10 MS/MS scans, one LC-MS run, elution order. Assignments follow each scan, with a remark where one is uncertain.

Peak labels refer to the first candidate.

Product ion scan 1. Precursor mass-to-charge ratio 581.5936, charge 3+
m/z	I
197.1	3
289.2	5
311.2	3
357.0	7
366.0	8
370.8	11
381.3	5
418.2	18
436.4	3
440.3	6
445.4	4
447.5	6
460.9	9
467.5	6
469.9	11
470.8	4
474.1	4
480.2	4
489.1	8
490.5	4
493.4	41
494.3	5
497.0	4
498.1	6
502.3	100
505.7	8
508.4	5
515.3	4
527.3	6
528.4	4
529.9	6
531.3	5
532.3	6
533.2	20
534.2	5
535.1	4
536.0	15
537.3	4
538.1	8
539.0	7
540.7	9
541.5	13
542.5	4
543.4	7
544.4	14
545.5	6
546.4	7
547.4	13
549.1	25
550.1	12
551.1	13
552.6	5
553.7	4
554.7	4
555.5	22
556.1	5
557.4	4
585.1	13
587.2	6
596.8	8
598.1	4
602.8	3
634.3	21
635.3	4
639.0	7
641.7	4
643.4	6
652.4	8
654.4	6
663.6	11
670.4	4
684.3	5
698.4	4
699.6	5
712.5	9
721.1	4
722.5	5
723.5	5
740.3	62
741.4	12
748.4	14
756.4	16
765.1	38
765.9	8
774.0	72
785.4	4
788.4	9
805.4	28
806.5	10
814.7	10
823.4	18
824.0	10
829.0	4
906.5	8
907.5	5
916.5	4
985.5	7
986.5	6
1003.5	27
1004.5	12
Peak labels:
- b2, 197.1
- b3, 311.2
- b6++, 370.8
- y3, 418.2
- b4, 440.3
- b8-H2O++, 460.9
- b8++, 469.9
- y9-H2O++, 493.4
- y9++, 502.3
- y4-H2O, 515.3
- y4, 533.2
- y4 isotope, 534.2
- b10++, 555.5
- y5, 634.3
- y5 isotope, 635.3
- y11++, 652.4
- b12++, 663.6
- b6, 740.3
- b6 isotope, 741.4
- y6, 748.4
- y13-H2O++, 765.1
- y13++, 774.0
- y7-NH3, 788.4
- y7, 805.4
- y7 isotope, 806.5
- y14++, 823.4
- y8, 906.5
- y8 isotope, 907.5
- y9, 1003.5
- y9 isotope, 1004.5
Likeliest peptide: PVNEHYPTGNTDNER (0.99)
Modifications: none | Theoretical neutral mass: 1741.7656 Da | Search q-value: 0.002 | Measured neutral mass: 1741.759 Da

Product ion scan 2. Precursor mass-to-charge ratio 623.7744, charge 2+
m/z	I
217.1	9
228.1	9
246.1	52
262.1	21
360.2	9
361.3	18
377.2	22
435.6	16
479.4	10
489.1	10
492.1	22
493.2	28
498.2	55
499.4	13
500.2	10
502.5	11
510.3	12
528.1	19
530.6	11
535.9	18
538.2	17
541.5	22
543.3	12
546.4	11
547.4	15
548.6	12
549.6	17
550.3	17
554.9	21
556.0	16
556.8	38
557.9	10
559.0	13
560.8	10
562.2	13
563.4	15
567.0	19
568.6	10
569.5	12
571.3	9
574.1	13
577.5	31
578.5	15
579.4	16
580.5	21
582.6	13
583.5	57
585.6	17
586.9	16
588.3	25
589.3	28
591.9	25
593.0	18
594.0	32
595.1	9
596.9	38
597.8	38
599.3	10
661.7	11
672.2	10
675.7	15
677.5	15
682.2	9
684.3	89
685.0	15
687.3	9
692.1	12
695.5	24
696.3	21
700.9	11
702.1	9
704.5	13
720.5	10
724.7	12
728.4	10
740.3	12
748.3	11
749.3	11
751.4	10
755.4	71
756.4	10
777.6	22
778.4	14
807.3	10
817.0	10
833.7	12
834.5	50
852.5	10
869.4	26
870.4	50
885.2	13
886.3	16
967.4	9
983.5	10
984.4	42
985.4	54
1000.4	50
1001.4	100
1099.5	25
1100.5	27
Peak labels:
- y2, 246.1
- b2, 262.1
- b3-NH3, 360.2
- y3, 361.3
- b3, 377.2
- b4, 492.1
- y4, 498.2
- y4 isotope, 499.4
- y5, 684.3
- y6, 755.4
- y6 isotope, 756.4
- y7, 870.4
- b7, 886.3
- y8-H2O, 967.4
- y8, 985.4
- b8, 1001.4
- y9, 1099.5
- b9, 1100.5
Likeliest peptide: FNDN(deam)AWHDVK (0.99)
Modifications: deamidation on N4 | Theoretical neutral mass: 1245.5415 Da | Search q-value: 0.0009 | Measured neutral mass: 1245.534 Da

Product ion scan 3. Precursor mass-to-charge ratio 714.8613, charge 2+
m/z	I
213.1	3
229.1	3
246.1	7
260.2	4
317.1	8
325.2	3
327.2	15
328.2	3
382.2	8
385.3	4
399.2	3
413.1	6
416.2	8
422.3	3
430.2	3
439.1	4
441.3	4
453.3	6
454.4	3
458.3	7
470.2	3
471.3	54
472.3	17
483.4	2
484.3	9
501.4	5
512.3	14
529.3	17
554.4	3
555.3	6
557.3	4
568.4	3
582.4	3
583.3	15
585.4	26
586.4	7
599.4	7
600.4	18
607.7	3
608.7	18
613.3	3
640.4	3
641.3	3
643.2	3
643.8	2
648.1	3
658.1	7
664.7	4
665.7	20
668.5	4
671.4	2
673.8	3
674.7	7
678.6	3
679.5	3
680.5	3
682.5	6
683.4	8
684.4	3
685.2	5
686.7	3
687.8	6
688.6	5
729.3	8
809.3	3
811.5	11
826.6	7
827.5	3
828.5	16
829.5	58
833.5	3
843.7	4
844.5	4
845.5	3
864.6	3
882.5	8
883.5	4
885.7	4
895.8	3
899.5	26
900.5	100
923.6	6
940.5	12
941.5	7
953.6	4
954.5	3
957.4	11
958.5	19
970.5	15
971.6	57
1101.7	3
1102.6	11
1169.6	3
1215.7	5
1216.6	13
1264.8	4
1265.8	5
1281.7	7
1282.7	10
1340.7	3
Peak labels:
- y2, 260.2
- b3, 327.2
- a4, 430.2
- b4-NH3, 441.3
- b4, 458.3
- y4, 471.3
- y4 isotope, 472.3
- a5, 501.4
- b5-NH3, 512.3
- b5, 529.3
- y5-NH3, 568.4
- b6-H2O, 582.4
- b6-NH3, 583.3
- y5, 585.4
- y5 isotope, 586.4
- b6, 600.4
- y12++, 665.7
- y6-NH3, 683.4
- y6-NH3 isotope, 684.4
- b7, 729.3
- y7-H2O, 811.5
- y7, 829.5
- b8, 844.5
- b8 isotope, 845.5
- y8-H2O, 882.5
- y8, 900.5
- b9-H2O, 940.5
- y9-H2O, 953.6
- b9, 958.5
- y9, 971.6
- y10, 1102.6
- b11, 1169.6
- y11, 1216.6
- b12, 1282.7
Likeliest peptide: VLNMAAEN(deam)NPNIK (0.80) / VLNMAAENN(deam)PNIK (0.15)
Measured neutral mass: 1427.708 Da

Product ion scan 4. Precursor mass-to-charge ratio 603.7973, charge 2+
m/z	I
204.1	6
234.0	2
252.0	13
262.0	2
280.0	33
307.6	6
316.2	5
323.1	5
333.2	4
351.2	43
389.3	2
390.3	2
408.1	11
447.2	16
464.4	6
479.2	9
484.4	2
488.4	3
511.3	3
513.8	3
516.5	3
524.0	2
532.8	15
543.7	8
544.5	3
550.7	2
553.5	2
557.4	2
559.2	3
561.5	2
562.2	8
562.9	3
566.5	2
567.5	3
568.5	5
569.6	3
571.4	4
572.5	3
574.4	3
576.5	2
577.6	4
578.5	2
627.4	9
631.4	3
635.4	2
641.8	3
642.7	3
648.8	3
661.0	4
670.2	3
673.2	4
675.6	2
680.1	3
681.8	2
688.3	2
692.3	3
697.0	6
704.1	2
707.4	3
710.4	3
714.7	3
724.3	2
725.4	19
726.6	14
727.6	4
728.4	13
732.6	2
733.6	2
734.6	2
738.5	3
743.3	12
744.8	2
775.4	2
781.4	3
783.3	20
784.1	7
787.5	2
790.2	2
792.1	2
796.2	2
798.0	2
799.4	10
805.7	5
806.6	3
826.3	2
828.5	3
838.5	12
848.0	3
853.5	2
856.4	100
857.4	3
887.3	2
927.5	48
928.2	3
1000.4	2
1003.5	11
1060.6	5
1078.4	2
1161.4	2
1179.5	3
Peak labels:
- y2, 204.1
- a3, 252.0
- b3-H2O, 262.0
- b3, 280.0
- a4, 323.1
- y3 or b4, 351.2
- b5, 408.1
- y4-NH3, 447.2
- b6, 479.2
- y10++, 532.8
- b7-H2O, 562.2
- y5, 627.4
- y6-H2O, 710.4
- b8-H2O, 725.4
- y6, 728.4
- b8, 743.3
- y7, 799.4
- y8-H2O or b9-H2O, 838.5
- y8, 856.4
- y8 isotope, 857.4
- y9, 927.5
- b10, 1003.5
- b11, 1060.6
Likeliest peptide: (fo)-GGHAGATYIFGK (0.90)
Modifications: formylation on the N-terminus | Theoretical neutral mass: 1205.5829 Da | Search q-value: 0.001 | Measured neutral mass: 1205.580 Da

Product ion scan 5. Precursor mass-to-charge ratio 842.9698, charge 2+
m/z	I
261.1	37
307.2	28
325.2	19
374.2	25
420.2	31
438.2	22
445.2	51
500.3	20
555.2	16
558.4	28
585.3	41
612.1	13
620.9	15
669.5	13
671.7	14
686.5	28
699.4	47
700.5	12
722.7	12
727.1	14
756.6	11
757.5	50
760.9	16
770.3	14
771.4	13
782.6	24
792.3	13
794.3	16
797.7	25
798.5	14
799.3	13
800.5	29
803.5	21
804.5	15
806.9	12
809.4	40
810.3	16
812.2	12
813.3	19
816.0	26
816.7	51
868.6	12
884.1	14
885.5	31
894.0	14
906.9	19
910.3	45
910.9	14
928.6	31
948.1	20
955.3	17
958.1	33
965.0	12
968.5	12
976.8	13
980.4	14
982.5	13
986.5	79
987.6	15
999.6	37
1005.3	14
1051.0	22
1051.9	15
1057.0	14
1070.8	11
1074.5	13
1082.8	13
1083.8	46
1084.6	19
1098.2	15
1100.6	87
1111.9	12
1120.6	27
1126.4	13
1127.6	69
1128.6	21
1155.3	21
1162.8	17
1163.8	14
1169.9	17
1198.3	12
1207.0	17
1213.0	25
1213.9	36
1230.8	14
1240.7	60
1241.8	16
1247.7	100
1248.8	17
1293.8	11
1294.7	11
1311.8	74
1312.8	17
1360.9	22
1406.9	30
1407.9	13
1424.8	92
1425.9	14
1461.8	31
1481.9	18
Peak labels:
- y3, 261.1
- b3-H2O, 307.2
- b3, 325.2
- y4, 374.2
- b4, 438.2
- y5, 445.2
- y6, 558.4
- b5, 585.3
- y7-NH3, 669.5
- y7, 686.5
- b6, 699.4
- b6 isotope, 700.5
- y8, 757.5
- b7, 800.5
- y9, 885.5
- b8, 928.6
- y10, 986.5
- y10 isotope, 987.6
- b9, 999.6
- y11, 1100.6
- b10, 1127.6
- b10 isotope, 1128.6
- b11, 1240.7
- b11 isotope, 1241.8
- y12, 1247.7
- y12 isotope, 1248.8
- b12-H2O, 1293.8
- b12-NH3, 1294.7
- b12, 1311.8
- b12 isotope, 1312.8
- y13, 1360.9
- b13-H2O, 1406.9
- b13-H2O isotope, 1407.9
- b13, 1424.8
- b13 isotope, 1425.9
- b14, 1481.9
Likeliest peptide: QLT(-h2o)IFNTQAQIAIGGK (0.85)
Modifications: dehydration on T3 | Theoretical neutral mass: 1683.9308 Da | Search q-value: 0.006 | Measured neutral mass: 1683.925 Da

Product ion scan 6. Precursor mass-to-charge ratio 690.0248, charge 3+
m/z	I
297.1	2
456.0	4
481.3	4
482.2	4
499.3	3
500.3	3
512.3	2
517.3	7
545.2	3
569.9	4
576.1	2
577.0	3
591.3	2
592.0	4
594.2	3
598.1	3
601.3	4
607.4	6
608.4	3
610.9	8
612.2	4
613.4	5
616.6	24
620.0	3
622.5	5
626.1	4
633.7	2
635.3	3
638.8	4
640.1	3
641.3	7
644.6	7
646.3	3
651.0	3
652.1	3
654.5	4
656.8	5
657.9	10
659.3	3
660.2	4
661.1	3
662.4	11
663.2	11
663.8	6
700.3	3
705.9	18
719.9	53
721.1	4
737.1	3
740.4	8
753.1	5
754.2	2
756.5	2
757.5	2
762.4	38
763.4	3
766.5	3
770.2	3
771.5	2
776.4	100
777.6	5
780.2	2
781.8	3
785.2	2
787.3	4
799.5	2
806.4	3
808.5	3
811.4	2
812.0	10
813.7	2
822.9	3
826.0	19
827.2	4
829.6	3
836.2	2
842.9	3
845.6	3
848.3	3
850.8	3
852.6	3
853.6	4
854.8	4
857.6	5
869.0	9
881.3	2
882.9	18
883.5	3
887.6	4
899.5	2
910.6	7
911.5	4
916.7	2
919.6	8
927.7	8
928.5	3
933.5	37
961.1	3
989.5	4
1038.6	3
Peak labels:
- y4, 512.3
- b5, 517.3
- y5, 641.3
- y14++, 719.9
- y6, 740.4
- y15++, 776.4
- y16++, 826.0
- y17++, 882.9
- y8, 910.6
- y8 isotope, 911.5
- y18++, 933.5
- y10, 1038.6
Likeliest peptide: TTTNVLGDS(fo)LGAGIVEHLSR (0.85)
Modifications: formylation on S9 | Theoretical neutral mass: 2067.0596 Da | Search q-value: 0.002 | Measured neutral mass: 2067.053 Da

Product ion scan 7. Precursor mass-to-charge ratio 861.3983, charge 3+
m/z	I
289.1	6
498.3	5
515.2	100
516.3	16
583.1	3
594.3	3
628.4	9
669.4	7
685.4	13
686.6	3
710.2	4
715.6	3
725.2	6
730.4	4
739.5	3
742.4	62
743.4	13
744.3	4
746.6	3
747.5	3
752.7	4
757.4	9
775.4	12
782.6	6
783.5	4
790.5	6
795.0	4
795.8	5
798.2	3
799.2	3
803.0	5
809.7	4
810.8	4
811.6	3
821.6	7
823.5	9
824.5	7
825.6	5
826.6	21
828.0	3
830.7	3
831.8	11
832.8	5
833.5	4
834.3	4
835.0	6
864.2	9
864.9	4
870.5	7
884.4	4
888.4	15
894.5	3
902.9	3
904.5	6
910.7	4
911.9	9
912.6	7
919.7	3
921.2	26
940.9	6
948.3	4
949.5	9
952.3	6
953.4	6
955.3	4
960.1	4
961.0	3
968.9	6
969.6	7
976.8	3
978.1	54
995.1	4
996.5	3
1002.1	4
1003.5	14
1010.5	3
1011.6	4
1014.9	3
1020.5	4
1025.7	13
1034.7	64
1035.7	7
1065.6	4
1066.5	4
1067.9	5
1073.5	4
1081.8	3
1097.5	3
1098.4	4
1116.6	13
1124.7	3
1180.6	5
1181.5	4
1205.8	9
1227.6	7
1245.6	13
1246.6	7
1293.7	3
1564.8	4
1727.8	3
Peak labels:
- y4-NH3, 498.3
- y4, 515.2
- y4 isotope, 516.3
- y5, 628.4
- y12++, 669.4
- y6, 685.4
- y6 isotope, 686.6
- y7, 742.4
- y7 isotope, 743.4
- b8-H2O, 757.4
- b8, 775.4
- y14++, 790.5
- b16++, 864.2
- b9-H2O, 870.5
- b9, 888.4
- y16++, 904.5
- b17-H2O++, 911.9
- b17++, 921.2
- b18++, 949.5
- b19++, 978.1
- b10, 1003.5
- y18++ or b20-H2O++, 1025.7
- b20++, 1034.7
- b11, 1116.6
- y22++, 1205.8
- b12-H2O, 1227.6
- b12, 1245.6
- b12 isotope, 1246.6
- b15, 1564.8
- b16, 1727.8
Likeliest peptide: TASGESEILDLEGDM(ox)YLGGLPENR (0.99)
Modifications: oxidation on M15 | Theoretical neutral mass: 2581.1854 Da | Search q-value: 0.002 | Measured neutral mass: 2581.173 Da

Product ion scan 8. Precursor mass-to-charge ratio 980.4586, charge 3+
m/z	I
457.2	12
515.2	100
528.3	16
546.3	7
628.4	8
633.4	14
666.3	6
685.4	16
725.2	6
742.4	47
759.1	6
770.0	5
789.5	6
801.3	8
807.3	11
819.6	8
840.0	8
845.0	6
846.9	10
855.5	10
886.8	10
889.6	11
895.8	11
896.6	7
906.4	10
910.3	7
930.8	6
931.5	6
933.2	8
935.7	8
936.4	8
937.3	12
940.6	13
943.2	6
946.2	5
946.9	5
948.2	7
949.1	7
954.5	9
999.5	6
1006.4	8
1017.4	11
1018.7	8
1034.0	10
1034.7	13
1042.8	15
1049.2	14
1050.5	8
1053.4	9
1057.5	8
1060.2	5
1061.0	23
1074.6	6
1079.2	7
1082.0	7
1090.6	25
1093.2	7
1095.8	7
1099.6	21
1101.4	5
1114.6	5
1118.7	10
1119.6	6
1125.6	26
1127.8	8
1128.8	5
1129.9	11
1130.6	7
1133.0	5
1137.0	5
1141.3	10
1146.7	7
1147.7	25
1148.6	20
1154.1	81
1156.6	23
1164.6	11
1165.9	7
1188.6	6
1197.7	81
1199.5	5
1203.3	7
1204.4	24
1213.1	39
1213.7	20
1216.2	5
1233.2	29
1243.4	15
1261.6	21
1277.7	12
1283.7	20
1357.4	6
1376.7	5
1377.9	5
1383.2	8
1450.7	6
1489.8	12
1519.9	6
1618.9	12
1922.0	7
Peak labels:
- y4, 515.2
- b5-H2O, 528.3
- b5, 546.3
- y5, 628.4
- b6, 633.4
- y6, 685.4
- y7, 742.4
- y15++, 840.0
- y8, 855.5
- b9, 906.4
- b10-H2O or y18++, 1017.4
- y9, 1018.7
- b19-H2O++, 1034.0
- y19++, 1061.0
- b20-H2O++, 1090.6
- b20++, 1099.6
- y20++, 1125.6
- b11-H2O, 1130.6
- b22-H2O++, 1147.7
- y21++, 1154.1
- b22++, 1156.6
- y22-H2O++, 1188.6
- y22++, 1197.7
- b23++, 1213.1
- y23++, 1233.2
- b12, 1261.6
- y24++, 1283.7
- y25++, 1357.4
- b13, 1376.7
- b26++, 1383.2
- y13, 1450.7
- b14, 1489.8
- b15, 1618.9
- b18, 1922.0
Likeliest peptide: T(fo)PFTASGESEILDLEGDMYLGGLPENR (0.35) / (fo)-TPFTASGESEILDLEGDMYLGGLPENR (0.30) / TPFT(fo)ASGESEILDLEGDMYLGGLPENR (0.15)
Measured neutral mass: 2938.354 Da

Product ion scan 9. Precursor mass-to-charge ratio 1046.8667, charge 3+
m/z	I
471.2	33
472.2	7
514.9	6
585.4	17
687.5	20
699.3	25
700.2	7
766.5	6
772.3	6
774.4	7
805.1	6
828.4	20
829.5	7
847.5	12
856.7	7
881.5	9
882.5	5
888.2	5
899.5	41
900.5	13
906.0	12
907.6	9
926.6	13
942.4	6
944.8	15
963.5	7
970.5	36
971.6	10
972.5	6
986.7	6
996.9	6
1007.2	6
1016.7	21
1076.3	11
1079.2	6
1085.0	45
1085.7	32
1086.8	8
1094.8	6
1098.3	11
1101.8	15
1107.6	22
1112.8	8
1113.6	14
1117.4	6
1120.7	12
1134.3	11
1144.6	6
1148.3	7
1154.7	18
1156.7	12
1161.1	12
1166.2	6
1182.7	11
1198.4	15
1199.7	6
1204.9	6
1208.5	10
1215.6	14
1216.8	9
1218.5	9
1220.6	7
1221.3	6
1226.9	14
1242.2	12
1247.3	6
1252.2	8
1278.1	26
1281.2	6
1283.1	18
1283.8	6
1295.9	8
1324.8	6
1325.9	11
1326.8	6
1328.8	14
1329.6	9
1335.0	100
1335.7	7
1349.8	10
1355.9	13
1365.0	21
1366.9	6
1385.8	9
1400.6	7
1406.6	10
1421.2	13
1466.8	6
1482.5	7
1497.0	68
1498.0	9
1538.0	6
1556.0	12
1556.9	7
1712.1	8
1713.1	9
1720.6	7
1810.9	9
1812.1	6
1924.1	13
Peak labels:
- y4, 471.2
- y4 isotope, 472.2
- y5, 585.4
- b6, 687.5
- y6, 699.3
- y6 isotope, 700.2
- b7, 774.4
- y7, 828.4
- y7 isotope, 829.5
- b15-H2O++, 847.5
- b15++, 856.7
- y8-H2O, 881.5
- y8, 899.5
- y8 isotope, 900.5
- b16++, 906.0
- y9, 970.5
- y9 isotope, 971.6
- y18++, 1016.7
- b19-H2O++, 1076.3
- b19++, 1085.0
- y19++, 1098.3
- y10, 1101.8
- b10, 1107.6
- b20++, 1120.7
- y20++, 1154.7
- y11, 1215.6
- b22++, 1220.6
- y22++, 1226.9
- b23++, 1278.1
- y23++, 1283.1
- b24-H2O++, 1325.9
- y12, 1328.8
- y12 isotope, 1329.6
- b24++, 1335.0
- y25-H2O++, 1366.9
- b12, 1385.8
- b27++, 1497.0
- b14, 1556.0
- b14 isotope, 1556.9
- b15, 1712.1
- b15 isotope, 1713.1
- b16, 1810.9
- b17, 1924.1
Likeliest peptide: LFQGQLSGLYYDGLK(fo)VLNMAAENNPNIK (0.90)
Modifications: formylation on K15 | Theoretical neutral mass: 3137.5856 Da | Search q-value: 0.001 | Measured neutral mass: 3137.578 Da

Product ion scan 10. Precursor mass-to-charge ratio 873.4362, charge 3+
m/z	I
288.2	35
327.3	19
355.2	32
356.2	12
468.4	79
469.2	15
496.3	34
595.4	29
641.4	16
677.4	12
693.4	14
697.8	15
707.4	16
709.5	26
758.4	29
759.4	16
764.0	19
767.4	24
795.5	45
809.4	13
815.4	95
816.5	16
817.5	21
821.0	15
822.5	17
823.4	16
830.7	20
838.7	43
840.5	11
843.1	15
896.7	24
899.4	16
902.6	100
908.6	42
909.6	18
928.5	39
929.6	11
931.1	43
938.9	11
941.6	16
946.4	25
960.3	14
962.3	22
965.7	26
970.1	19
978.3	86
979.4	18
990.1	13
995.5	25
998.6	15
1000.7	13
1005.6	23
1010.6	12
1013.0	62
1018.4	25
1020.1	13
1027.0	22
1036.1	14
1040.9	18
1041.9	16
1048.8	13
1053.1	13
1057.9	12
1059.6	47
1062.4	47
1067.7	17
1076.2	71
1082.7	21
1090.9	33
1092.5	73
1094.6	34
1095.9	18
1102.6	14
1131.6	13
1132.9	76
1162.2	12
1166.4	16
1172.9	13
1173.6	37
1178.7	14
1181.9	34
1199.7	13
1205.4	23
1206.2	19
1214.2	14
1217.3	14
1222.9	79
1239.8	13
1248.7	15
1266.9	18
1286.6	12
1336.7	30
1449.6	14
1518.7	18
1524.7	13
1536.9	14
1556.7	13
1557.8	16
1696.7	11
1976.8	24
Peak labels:
- y2, 288.2
- a4, 327.3
- b4, 355.2
- b5, 468.4
- b5 isotope, 469.2
- y4, 496.3
- y5, 595.4
- b13++, 707.4
- y6, 758.4
- y6 isotope, 759.4
- b14++, 764.0
- b8, 795.5
- y7, 815.4
- y7 isotope, 816.5
- b15++, 821.0
- b16++, 902.6
- b9, 908.6
- b9 isotope, 909.6
- b17++, 931.1
- y8, 978.3
- y8 isotope, 979.4
- b18++, 1013.0
- b19-H2O++, 1053.1
- b19++, 1062.4
- y18++, 1076.2
- b20++, 1090.9
- y9, 1092.5
- b10, 1094.6
- y19++, 1132.9
- b21++, 1166.4
- b22++, 1222.9
- b12-H2O, 1248.7
- y13, 1524.7
Likeliest peptide: AGLILPTELWTAM(ox)LNYGYVGC(triox)IR (0.85)
Modifications: oxidation on M13 and trioxidation on C21 | Theoretical neutral mass: 2617.2920 Da | Measured neutral mass: 2617.287 Da

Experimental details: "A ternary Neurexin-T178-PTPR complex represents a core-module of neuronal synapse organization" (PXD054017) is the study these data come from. Species in the dataset: Mus musculus and Rattus norvegicus. Sample details: material: brain membrane fraction; treatment: affinity purification with anti-NRX3; method: Orbitrap Elite, CID top10. The digesting enzyme was trypsin. Fragmentation type: CID. Expect fragment mass errors of up to 0.5 m/z.